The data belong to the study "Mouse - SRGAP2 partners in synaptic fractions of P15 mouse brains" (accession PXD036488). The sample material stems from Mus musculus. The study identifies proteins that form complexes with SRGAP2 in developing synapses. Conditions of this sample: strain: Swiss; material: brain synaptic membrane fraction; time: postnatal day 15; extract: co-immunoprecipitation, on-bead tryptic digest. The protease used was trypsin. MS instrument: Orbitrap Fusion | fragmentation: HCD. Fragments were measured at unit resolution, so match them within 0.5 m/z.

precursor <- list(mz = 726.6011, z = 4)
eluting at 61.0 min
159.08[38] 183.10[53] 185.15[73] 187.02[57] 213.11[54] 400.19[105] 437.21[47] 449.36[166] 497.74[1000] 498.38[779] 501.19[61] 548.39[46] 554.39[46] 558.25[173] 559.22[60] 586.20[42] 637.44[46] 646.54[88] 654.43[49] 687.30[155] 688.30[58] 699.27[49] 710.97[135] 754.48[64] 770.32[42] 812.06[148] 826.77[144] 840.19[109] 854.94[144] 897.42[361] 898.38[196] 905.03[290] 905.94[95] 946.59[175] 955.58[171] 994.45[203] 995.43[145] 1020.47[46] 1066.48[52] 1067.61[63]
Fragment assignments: 400.19: b(3), 449.36: y(9)++, 497.74: y(10)++, 501.19: y(5), 548.39: y(11)++, 554.39: b(10)++, 558.25: y(6), 559.22: y(6) isotope, 586.20: b(5), 646.54: b(12)++, 687.30: y(7), 688.30: y(7) isotope, 699.27: b(6), 710.97: b(13)++, 754.48: b(14)++, 770.32: b(7), 812.06: b(15)++, 840.19: b(16)++, 897.42: y(9), 898.38: y(9) isotope, 905.03: b(17)++, 946.59: b(18)-H2O++, 955.58: b(18)++, 994.45: y(10), 995.43: y(10) isotope, 1020.47: b(9), 1067.61: y(21)++
Candidate: DFHGELALHSLAESDGETPPIEGPGATR
Confidence in the match: 0.99
Formula: C125H191N35O45
Explained intensity: 72%
Bond coverage: 17 of 27
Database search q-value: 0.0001
Protein's organism: Mus musculus
Order not fixed by the main ion series: D1-H3, G4-E5, L8-H9, L11-A12, P20-I21, P24-R28